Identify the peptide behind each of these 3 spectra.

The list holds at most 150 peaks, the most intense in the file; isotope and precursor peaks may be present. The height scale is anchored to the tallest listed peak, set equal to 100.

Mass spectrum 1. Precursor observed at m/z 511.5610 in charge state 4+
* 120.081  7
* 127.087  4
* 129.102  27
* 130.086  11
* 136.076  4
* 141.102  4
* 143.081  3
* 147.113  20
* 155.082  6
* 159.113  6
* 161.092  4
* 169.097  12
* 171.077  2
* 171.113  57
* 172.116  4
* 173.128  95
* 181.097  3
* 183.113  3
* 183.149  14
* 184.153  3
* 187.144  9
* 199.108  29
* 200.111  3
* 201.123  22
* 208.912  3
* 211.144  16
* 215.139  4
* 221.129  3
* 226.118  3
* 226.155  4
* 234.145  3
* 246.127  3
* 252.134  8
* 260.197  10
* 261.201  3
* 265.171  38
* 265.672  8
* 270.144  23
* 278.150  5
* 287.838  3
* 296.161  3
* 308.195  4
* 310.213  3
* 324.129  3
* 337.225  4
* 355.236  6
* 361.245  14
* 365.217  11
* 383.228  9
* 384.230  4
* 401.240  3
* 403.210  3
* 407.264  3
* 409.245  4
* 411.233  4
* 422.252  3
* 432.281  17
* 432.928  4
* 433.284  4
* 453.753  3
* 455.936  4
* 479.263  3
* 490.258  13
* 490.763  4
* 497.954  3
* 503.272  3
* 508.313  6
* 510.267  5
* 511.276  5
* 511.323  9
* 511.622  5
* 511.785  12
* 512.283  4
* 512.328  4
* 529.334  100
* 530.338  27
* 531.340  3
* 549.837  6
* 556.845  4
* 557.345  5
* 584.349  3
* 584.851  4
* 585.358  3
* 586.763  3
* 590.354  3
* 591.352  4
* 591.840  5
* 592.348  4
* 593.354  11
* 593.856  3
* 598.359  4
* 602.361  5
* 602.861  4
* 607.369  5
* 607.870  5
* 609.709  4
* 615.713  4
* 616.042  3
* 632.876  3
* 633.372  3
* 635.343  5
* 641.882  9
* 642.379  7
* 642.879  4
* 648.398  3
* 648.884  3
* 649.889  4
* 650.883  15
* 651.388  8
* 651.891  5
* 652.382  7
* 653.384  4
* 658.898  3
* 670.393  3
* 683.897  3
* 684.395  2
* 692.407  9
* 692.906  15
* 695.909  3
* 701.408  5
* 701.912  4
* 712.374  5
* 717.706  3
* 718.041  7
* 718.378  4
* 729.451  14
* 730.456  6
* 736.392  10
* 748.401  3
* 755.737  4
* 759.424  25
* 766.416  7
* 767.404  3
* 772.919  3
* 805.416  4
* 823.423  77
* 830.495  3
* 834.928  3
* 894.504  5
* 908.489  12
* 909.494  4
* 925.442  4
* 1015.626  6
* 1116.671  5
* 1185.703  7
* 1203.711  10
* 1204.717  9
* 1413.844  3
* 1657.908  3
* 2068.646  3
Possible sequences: {"TPPIVKPKPPSATSIPATLK": "near certain"}
Assignments:
y1+	147.11
y2+	260.20
y3+	361.25
y4+	432.28
y5+	529.33
y5++	265.17
y7+	729.45
y8+	830.50
y12++	591.84
y18+++	615.71
b2+	199.11
b3+	296.16
b4+	409.25
b5+	508.31
b12++	607.37
b14++	701.41
y1-H2O+	129.10
y1-NH3+	130.09
b2-H2O+	181.10
b3-H2O+	278.15
b12-H2O++	598.36
b13-H2O++	648.88
b14-H2O++	692.41
a2+	171.11
PAT-H2O internal	252.13
PAT internal	270.14
PPI internal	308.20
PIV internal	310.21
IPAT internal	383.23
PPIV internal	407.26
a2+ isotope	172.12
b2+ isotope	200.11
y2+ isotope	261.20
y5++ isotope	265.67
IPAT internal isotope	384.23
y4+ isotope	433.28
y5+ isotope	530.34
y5+ 2nd isotope	531.34
b12++ isotope	607.87
y18+++ isotope	616.04
b14-H2O++ isotope	692.91
b14++ isotope	701.91
y7+ isotope	730.46

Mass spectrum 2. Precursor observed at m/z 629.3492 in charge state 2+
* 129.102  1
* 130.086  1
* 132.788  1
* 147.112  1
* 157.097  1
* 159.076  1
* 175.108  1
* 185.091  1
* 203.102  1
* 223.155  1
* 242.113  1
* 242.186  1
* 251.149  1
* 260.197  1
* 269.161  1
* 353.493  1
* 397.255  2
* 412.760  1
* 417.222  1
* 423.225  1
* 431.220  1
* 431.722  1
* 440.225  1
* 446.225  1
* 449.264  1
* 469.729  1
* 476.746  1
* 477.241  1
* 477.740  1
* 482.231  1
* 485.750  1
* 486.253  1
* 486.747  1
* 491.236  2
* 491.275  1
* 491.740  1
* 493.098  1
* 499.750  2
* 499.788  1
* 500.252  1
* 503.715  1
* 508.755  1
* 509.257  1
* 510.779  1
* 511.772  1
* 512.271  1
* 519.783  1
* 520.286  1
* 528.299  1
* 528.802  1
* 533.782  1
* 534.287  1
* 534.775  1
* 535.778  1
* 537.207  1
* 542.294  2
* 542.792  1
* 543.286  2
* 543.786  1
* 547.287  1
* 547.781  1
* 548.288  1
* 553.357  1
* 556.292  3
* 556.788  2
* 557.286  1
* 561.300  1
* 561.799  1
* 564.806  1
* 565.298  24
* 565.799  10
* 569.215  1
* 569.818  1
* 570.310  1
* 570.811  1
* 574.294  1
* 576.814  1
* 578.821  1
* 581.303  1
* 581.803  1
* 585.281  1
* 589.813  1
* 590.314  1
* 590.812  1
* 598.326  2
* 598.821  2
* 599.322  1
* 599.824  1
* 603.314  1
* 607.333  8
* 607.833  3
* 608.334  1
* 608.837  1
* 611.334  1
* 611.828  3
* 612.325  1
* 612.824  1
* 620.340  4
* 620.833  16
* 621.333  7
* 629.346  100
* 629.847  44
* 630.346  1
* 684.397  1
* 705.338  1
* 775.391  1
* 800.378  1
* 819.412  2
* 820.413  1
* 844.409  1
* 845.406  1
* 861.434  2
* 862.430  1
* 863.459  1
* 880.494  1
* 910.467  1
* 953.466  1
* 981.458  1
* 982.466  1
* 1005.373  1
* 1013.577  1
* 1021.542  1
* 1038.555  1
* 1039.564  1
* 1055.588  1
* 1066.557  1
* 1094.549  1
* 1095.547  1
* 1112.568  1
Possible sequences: {"TTGTGRMRHLK": "very likely"}
Assignments:
y1+	147.11
y2+	260.20
y3+	397.26
y4+	553.36
y5+	684.40
y7++	449.26
y8++	499.79
y9+	1055.59
y9++	528.30
y10++	578.82
b2+	203.10
b6+	574.29
b7+	705.34
b8+	861.43
b8++	431.22
b9++	499.75
b10++	556.29
y1-H2O+	129.10
y1-NH3+	130.09
y2-H2O+	242.19
y7-NH3+	880.49
y8-NH3++	491.28
y9-NH3+	1038.56
y9-NH3++	519.78
y10-H2O++	569.82
y10-NH3++	570.31
b2-H2O+	185.09
b3-H2O+	242.11
b8-NH3+	844.41
b9-NH3+	981.46
b9-NH3++	491.24
b10-NH3+	1094.55
b10-H2O++	547.29
b10-NH3++	547.78
a2+	175.11
precursor-H2O++	620.34
precursor-NH3++	620.83
precursor++	629.35
TG internal	159.08
HL-CO internal	223.16
HL internal	251.15
b8++ isotope	431.72
b9-NH3++ isotope	491.74
b9++ isotope	500.25
y9-NH3++ isotope	520.29
y9++ isotope	528.80
b10-NH3++ isotope	548.29
b10++ isotope	556.79
b10++ 2nd isotope	557.29
y10-NH3++ isotope	570.81
precursor-NH3++ isotope	621.33
precursor++ isotope	629.85
precursor++ 2nd isotope	630.35
b8-NH3+ isotope	845.41
b8+ isotope	862.43
b9-NH3+ isotope	982.47
y9-NH3+ isotope	1039.56
b10-NH3+ isotope	1095.55

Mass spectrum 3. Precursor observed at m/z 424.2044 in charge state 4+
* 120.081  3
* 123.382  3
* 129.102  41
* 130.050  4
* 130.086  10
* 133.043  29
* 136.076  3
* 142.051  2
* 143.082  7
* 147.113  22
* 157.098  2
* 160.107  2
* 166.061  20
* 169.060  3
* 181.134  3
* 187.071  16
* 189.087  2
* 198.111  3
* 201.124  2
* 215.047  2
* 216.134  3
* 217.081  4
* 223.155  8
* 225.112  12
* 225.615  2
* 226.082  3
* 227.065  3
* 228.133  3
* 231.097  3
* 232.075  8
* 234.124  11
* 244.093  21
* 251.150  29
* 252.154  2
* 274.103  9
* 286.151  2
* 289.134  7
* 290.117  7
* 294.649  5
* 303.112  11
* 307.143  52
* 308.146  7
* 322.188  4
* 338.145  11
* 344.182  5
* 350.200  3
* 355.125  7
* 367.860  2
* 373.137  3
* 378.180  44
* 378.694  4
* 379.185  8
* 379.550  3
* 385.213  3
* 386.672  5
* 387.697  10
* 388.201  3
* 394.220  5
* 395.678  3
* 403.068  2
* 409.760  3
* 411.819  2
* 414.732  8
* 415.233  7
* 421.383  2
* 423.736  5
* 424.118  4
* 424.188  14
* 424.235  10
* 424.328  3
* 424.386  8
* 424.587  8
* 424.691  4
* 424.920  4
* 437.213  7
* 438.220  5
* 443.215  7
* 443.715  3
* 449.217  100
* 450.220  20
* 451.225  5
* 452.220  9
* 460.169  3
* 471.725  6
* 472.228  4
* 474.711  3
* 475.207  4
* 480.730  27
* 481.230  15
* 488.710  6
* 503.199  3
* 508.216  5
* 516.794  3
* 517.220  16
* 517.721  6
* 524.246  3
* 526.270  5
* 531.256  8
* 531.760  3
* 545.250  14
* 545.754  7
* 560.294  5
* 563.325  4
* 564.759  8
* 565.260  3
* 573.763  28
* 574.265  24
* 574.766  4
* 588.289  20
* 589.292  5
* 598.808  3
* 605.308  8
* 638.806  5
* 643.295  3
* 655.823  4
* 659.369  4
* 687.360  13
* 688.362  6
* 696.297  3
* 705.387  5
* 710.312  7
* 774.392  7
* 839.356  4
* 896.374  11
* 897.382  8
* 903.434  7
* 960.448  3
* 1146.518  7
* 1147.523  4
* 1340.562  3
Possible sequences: {"IHAEHVSEGEGVAAC[Carbamidomethyl]K": "near certain"}
Assignments:
y1+	147.11
y2+	307.14
y3+	378.18
y4+	449.22
y4++	225.11
y6+	605.31
b2+	251.15
b3+	322.19
b5+	588.29
b5++	294.65
b6+	687.36
b6++	344.18
b7+	774.39
b7++	387.70
b8+	903.43
b8++	452.22
b9+	960.45
b9++	480.73
b10++	545.25
b11+	1146.52
b11++	573.76
y1-H2O+	129.10
y1-NH3+	130.09
y2-H2O+	289.13
y2-NH3+	290.12
y5-NH3+	531.26
b7-H2O++	378.69
b8-H2O++	443.22
b9-H2O++	471.73
b11-H2O++	564.76
a2+	223.16
a5+	560.29
AA internal	143.08
GV internal	157.10
EG-H2O internal	169.06
EG internal	187.07
SE-CO internal	189.09
SE internal	217.08
GEG-H2O internal	226.08
GVA internal	228.13
AC[Carbamidomethyl] internal	232.08
GEG internal	244.09
SEG internal	274.10
AAC[Carbamidomethyl] internal	303.11
HAE internal	338.15
EGEG internal	373.14
AEHV internal	437.21
HAEH internal	475.21
imm C(cam)	133.04
y4++ isotope	225.62
b2+ isotope	252.15
y2+ isotope	308.15
y3+ isotope	379.19
b7++ isotope	388.20
b8-H2O++ isotope	443.72
y4+ isotope	450.22
y4+ 2nd isotope	451.23
b9-H2O++ isotope	472.23
b9++ isotope	481.23
b10++ isotope	545.75
b11-H2O++ isotope	565.26
b11++ isotope	574.27
b11++ 2nd isotope	574.77
b5+ isotope	589.29
b6+ isotope	688.36
b11+ isotope	1147.52

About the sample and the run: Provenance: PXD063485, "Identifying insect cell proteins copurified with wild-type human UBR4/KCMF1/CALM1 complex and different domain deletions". The sample was obtained from Trichoplusia ni. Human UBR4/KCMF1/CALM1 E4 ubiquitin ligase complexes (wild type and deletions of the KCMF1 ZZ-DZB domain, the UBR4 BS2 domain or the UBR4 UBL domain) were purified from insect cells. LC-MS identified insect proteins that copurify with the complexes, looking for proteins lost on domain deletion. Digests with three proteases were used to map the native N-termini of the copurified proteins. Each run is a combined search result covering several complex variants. Experimental condition: strain: High Five cells; material: purified recombinant human UBR4/KCMF1/CALM1 complex with copurified insect proteins; extract: HisTrap affinity and size-exclusion purification. Enzymatic digestion was performed using trypsin. Run on Orbitrap Exploris 480, fragmented with HCD.